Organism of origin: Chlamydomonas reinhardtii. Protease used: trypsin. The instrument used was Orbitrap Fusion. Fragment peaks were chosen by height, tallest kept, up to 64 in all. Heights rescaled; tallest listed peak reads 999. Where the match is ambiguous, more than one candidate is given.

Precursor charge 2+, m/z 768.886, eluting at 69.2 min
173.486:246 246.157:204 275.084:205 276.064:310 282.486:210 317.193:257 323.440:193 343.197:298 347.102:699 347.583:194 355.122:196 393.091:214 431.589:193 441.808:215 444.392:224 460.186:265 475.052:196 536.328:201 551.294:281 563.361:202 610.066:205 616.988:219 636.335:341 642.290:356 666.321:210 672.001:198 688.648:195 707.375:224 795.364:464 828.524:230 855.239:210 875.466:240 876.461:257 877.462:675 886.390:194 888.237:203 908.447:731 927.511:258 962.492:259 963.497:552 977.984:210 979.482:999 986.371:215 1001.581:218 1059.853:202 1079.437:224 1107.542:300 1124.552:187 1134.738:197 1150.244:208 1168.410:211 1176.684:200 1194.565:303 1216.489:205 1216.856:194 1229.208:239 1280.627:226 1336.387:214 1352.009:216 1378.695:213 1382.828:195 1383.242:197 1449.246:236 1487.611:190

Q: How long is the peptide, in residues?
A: The peptide has 15 residues.

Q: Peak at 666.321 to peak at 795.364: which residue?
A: The difference is 129.043, which corresponds to glutamate (E), residue mass 129.043.

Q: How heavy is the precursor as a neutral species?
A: 1535.757 Da = 2 × (m/z − 1.00728).

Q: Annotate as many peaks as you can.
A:
y2+ +AR: 246.157
y3+ +A: 317.193
y5+ +YA: 551.294
y6+ +D: 666.321
y7+ +E: 795.364
y8+ +L: 908.447
y9+ +A: 979.482
y10+ +Q: 1107.542
y11+ +S: 1194.565
b4+: 343.197

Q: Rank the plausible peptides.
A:
- LGATSQALEDYAAAR (99%)

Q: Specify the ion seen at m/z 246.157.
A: Assignment for m/z 246.157: y2+, i.e. the last 2 residues (AR), charge 1+.

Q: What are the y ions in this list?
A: y2, y3, y5, y6, y7, y8, y9, y10 and y11.

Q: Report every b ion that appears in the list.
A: b4.